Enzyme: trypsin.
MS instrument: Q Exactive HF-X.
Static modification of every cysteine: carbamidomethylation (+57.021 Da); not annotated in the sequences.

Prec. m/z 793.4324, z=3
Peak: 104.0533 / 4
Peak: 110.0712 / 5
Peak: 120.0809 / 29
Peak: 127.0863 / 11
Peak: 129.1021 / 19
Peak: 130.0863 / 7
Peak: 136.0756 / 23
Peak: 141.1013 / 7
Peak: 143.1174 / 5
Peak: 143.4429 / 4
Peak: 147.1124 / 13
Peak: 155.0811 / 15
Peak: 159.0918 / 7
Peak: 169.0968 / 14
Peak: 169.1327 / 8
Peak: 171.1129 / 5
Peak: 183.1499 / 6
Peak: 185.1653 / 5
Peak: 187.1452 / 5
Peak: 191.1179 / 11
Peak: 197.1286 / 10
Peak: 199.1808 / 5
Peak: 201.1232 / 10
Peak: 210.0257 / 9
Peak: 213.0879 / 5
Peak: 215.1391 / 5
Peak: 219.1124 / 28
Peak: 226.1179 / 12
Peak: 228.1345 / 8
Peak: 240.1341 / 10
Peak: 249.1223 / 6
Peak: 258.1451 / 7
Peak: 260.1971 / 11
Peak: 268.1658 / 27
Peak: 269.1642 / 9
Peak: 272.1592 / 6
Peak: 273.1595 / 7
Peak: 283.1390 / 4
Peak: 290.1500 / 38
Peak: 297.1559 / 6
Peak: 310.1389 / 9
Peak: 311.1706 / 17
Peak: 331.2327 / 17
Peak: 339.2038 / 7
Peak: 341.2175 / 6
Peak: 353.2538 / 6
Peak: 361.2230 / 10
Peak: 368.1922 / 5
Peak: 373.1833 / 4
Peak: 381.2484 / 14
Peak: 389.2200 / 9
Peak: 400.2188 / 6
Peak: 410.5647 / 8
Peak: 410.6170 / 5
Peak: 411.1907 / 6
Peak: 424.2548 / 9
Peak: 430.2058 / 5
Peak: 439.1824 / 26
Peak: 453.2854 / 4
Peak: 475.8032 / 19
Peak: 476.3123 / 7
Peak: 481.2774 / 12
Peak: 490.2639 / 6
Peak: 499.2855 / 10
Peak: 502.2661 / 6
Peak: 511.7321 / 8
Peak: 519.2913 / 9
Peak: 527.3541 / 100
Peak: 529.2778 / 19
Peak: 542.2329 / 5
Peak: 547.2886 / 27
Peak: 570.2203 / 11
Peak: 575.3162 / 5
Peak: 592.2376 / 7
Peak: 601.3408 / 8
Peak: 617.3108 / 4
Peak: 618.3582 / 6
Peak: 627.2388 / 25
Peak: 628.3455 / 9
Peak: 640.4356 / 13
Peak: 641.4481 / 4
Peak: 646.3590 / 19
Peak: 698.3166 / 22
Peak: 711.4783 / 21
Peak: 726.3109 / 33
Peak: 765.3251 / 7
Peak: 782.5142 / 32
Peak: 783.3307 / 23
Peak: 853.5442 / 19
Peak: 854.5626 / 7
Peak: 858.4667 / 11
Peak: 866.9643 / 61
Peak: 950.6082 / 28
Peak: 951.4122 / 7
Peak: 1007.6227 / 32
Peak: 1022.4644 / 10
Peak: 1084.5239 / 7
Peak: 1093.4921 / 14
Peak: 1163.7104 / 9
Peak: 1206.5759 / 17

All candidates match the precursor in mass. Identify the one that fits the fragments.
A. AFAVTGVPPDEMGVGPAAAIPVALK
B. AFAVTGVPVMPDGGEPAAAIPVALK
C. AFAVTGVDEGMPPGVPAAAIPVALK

The answer is A. Matched b and y ions by option: 20 for A, 17 for B and 17 for C.

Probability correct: 0.99
Matched peaks: immonium M = 104.0533 | immonium F = 120.0809 | internal GP-CO = 127.0863 | y1-H2O = 129.1021 | y1-NH3 = 130.0863 | internal PA-CO = 141.1013 | internal AV-CO = 143.1174 | y1 = 147.1124 | internal GP = 155.0811 | internal PA = 169.0968 | internal VP-CO = 169.1327 | internal AV = 171.1129 | a2 = 191.1179 | internal VP = 197.1286 | internal VT = 201.1232 | internal PD = 213.0879 | b2 = 219.1124 | internal GPA = 226.1179 | internal PAA = 240.1341 | internal VTG = 258.1451 | y2 = 260.1971 | internal PVA = 268.1658 | internal AVT = 272.1592 | b3 = 290.1500 | internal GPAA = 297.1559 | internal PPD = 310.1389 | internal GVGP = 311.1706 | y3 = 331.2327 | a4 = 361.2230 | internal AIPV = 381.2484 | b4 = 389.2200 | internal PAAAI = 424.2548 | internal PPDE = 439.1824 | y10(2+) = 475.8032 | b5 = 490.2639 | a6 = 519.2913 | y5 = 527.3541 | b6-H2O = 529.2778 | b6 = 547.2886 | internal PPDEM = 570.2203 | a7 = 618.3582 | internal PPDEMG = 627.2388 | b7-H2O = 628.3455 | y6 = 640.4356 | b7 = 646.3590 | y7 = 711.4783 | y8 = 782.5142 | y9 = 853.5442 | y18-NH3(2+) = 858.4667 | y18(2+) = 866.9643 | y10 = 950.6082 | y11 = 1007.6227 | b11 = 1084.5239 | y13 = 1163.7104